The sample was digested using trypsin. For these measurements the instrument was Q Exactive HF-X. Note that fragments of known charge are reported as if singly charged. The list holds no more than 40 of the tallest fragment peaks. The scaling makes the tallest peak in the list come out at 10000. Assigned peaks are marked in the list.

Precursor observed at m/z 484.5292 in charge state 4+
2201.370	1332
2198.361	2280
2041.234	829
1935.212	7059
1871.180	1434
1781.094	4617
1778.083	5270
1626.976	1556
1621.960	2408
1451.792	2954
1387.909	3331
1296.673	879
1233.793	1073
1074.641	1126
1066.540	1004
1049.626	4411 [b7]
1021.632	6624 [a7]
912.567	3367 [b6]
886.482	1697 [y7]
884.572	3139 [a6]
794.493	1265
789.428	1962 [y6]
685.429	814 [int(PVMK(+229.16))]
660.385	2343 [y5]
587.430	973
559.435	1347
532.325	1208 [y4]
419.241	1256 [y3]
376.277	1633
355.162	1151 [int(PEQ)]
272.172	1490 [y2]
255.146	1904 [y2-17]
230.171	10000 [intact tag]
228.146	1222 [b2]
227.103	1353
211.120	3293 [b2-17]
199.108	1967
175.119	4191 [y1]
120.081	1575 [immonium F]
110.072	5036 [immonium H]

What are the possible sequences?
ARPVMK(+229.16)HPEQIFPR 0.99

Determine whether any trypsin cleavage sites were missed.
Uncut after K6; total 1.

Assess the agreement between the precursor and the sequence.
The calculated value is m/z 484.5292, and the resulting error is +0.1 ppm.

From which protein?
Small ribosomal subunit protein uS9m (MRPS9, P82933), residues 121 to 134.

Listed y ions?
y1, y2, y3, y4, y5, y6 and y7.